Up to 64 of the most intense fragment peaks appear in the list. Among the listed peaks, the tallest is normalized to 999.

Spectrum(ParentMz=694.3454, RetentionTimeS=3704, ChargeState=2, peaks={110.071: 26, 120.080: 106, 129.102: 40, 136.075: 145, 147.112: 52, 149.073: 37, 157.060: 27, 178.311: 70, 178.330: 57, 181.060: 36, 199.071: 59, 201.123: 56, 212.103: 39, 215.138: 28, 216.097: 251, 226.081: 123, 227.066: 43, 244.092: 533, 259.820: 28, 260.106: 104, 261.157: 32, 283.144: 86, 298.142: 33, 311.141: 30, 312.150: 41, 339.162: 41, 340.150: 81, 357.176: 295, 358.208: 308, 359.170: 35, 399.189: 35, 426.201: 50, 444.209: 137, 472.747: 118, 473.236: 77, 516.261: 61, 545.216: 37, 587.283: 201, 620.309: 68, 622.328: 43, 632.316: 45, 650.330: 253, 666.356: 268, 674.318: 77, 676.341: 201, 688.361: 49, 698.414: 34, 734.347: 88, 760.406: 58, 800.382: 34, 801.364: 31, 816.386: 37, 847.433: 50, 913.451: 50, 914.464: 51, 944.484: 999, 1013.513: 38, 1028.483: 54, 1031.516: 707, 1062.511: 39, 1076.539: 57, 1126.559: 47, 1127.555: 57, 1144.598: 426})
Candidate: NELSPLNFDPNK (0.99)
Mods: none | Chemical formula: C61H94N16O21 | Calculated monoisotopic mass: 1386.6779 Da | Matched intensity: 68% | Backbone bonds with an ion: 10 of 11 | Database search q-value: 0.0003 | Measured neutral mass: 1386.676 Da | Stretches of unproven order: N1-E2
Fragment matches: 120.080 = immonium F, 129.102 = y1-H2O, 147.112 = y1, 201.123 = int LS, 212.103 = int PN, 216.097 = a2, 226.081 = b2-H2O, 227.066 = b2-NH3, 244.092 = b2, 261.157 = y2, 339.162 = b3-H2O, 340.150 = b3-NH3, 357.176 = b3, 358.208 = y3, 426.201 = b4-H2O, 444.209 = b4, 472.747 = y8 2+, 473.236 = y4, 516.261 = y9 2+, 587.283 = int PLNFD, 620.309 = y5, 734.347 = y6, 847.433 = y7, 944.484 = y8, 1013.513 = y9-H2O, 1031.516 = y9, 1144.598 = y10

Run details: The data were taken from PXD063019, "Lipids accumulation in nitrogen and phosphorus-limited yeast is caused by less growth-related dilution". The study covers Yarrowia lipolytica and Rhodotorula toruloides. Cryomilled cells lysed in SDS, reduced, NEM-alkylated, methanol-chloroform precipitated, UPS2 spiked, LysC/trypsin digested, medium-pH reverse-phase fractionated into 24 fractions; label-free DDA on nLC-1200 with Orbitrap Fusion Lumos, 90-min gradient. Conditions of this sample: strain: IFO0880; material: cells; method: label-free data-dependent acquisition, Orbitrap Fusion Lumos. Protease for the digest: trypsin. Fragmentation by HCD.